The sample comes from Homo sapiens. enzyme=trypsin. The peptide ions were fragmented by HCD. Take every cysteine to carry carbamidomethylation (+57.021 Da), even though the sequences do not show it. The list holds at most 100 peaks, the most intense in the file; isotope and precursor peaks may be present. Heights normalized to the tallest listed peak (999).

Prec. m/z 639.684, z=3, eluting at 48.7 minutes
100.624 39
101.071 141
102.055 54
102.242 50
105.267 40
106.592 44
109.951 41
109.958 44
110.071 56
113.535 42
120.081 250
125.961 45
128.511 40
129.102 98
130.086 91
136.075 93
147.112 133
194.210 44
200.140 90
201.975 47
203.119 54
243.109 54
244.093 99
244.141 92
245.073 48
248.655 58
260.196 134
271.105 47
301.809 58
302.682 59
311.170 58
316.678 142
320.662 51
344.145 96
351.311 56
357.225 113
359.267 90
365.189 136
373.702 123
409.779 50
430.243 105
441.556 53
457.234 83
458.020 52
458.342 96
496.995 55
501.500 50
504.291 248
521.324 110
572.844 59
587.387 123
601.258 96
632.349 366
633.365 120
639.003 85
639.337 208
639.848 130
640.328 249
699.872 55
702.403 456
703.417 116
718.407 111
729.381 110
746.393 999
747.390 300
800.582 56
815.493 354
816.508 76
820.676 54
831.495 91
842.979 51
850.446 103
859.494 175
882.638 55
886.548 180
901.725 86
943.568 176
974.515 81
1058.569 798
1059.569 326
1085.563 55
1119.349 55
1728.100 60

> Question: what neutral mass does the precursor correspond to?
That works out to 1916.030 Da: (m/z − 1.00728) × 3.

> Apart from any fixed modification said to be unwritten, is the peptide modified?
Yes, it carries deamidation on N8.

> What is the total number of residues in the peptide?
17 amino acid residues.

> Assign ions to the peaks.
immonium Q 101.071; immonium E 102.055; immonium F 120.081; y1-18 129.102; y1-17 130.086; y1 147.112; int QN 243.109; int N[Deamidated]GA 244.093; b2 244.141; y2 260.196; b5(2+) 316.678; int DEV 344.145; b3 357.225; y3 359.267; b6-17(2+) 365.189; b6(2+) 373.702; b7(2+) 430.243; y4 458.342; b4 504.291; y5 587.387; b5 632.349; y6 702.403; b6-17 729.381; b6 746.393; b6 13C 747.390; y7 815.493; b7 859.494; b8 974.515; y10 1058.569; y10 13C 1059.569

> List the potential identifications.
#1 SRIFQNLN[Deamidated]GALDEVVLK | very strong, 99%

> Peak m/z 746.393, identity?
The peak at m/z 746.393 is b6: the first 6 residues (SRIFQN), charge 1+.

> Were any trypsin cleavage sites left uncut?
Yes, 1; the enzyme did not cut after R2.

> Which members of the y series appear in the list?
y1, y2, y3, y4, y5, y6, y7 and y10.

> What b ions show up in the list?
b2, b3, b4, b5, b6, b7 and b8.